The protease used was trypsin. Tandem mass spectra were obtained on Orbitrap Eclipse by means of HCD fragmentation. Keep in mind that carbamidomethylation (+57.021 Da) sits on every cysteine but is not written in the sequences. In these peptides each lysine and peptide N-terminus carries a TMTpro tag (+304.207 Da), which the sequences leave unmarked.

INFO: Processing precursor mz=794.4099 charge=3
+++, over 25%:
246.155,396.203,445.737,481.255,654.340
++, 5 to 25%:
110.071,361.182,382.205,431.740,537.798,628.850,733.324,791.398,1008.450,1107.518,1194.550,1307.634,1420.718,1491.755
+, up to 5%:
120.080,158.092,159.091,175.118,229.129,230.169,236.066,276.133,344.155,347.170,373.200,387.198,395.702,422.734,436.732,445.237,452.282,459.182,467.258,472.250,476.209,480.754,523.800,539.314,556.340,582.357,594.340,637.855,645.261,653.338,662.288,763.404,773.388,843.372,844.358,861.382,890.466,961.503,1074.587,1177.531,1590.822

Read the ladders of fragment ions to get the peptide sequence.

The precursor's neutral mass is 2380.208 Da, given m/z 794.4099 and charge 3+.

Stepping through the y ions from the C-terminus, beginning from water plus a proton (19.018):
y1 175.118: +156.100 = R
y2 246.155: +71.037 = A
y3 361.182: +115.027 = D
y4 476.209: +115.027 = D
y5 662.288: +186.079 = W
y6 733.324: +71.036 = A
y7 861.382: +128.058 = Q
y8 1008.450: +147.068 = F
y9 1107.518: +99.068 = V
y10 1194.550: +87.032 = S
y11 1307.634: +113.084 = L/I
y12 1420.718: +113.084 = L/I
y13 1491.755: +71.037 = A
y14 1590.822: +99.067 = V
Difference between MH+ and the last y ion: 790.39 = an unassigned stretch

Reading the b ions from the N-terminus, with a proton (1.007) as the start:
b1 452.282: +451.275 = F with the terminal +304.21
b2 539.314: +87.032 = S
b3 654.340: +115.026 = D
b4 791.398: +137.058 = H
b5 890.466: +99.068 = V
b6 961.503: +71.037 = A
b7 1074.587: +113.084 = L/I

The peptide assignment is FSDHVALLSVFQAWDDAR, for which the calculated mass is 2380.214 Da. Caveat: nothing in these steps tells L from I.

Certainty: 99%
Fragment assignments: [(110.07, "immonium H"), (120.08, "immonium F"), (158.09, "y1-NH3"), (159.09, "immonium W"), (175.12, "y1"), (229.13, "y2-NH3"), (246.16, "y2"), (276.13, "internal FQ"), (344.16, "y3-NH3"), (347.17, "internal FQA"), (361.18, "y3"), (387.20, "b4-H2O++"), (396.20, "b4++"), (436.73, "b5-H2O++"), (445.74, "b5++"), (452.28, "b1"), (459.18, "y4-NH3"), (472.25, "b6-H2O++"), (476.21, "y4"), (481.26, "b6++"), (537.80, "b7++"), (539.31, "b2"), (594.34, "b8++"), (628.85, "b9-H2O++"), (637.86, "b9++"), (645.26, "y5-NH3"), (654.34, "b3"), (662.29, "y5"), (733.32, "y6"), (763.40, "a4"), (773.39, "b4-H2O"), (791.40, "b4"), (843.37, "y7-H2O"), (844.36, "y7-NH3"), (861.38, "y7"), (890.47, "b5"), (961.50, "b6"), (1008.45, "y8"), (1074.59, "b7"), (1107.52, "y9"), (1177.53, "y10-NH3"), (1194.55, "y10"), (1307.63, "y11"), (1420.72, "y12"), (1491.76, "y13"), (1590.82, "y14")]